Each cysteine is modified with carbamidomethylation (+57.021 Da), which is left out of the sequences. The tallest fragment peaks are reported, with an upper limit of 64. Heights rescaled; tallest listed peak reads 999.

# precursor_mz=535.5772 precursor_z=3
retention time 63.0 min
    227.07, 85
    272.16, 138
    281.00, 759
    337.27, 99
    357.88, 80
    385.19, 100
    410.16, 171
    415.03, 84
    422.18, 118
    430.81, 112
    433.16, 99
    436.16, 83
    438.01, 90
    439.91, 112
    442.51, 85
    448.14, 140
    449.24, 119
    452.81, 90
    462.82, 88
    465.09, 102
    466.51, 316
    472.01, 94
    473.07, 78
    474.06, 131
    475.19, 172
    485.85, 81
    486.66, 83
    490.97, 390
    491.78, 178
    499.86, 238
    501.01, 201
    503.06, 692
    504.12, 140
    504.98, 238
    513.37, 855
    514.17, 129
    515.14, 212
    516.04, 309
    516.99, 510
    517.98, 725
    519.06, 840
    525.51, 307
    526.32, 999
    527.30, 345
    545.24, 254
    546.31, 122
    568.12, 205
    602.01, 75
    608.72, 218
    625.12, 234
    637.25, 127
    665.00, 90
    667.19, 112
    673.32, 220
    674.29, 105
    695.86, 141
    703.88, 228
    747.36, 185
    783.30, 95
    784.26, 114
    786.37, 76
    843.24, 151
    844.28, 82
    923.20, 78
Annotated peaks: 272.16 -> y2 | 337.27 -> y5^2+ | 385.19 -> y3 | 410.16 -> b7^2+ | 442.51 -> y7^2+ | 466.51 -> b8^2+ | 490.97 -> y8^2+ | 519.06 -> y9^2+ | 545.24 -> y4 | 546.31 -> y4 iso1 | 568.12 -> b4 | 602.01 -> b10-H2O^2+ | 625.12 -> b5 | 667.19 -> b11^2+ | 673.32 -> y5 | 674.29 -> y5 iso1 | 786.37 -> y6
Assignment: YEDCGPPLQCLPR
Posterior probability: 0.99
Modified residues: only the fixed ones
Formula: C68H105N19O22S2
Share of listed intensity explained: 25%
Cleavages seen: 8 of 12
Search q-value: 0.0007
Precursor neutral mass: 1603.710 Da

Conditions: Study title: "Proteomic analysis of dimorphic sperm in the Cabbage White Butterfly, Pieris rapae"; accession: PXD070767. The sample originates from Pieris rapae rapae. Protein cleavage by trypsin. Fragmentation: CID; instrument: Orbitrap Fusion Lumos. Fragments were measured at unit resolution, so match them within 0.5 m/z.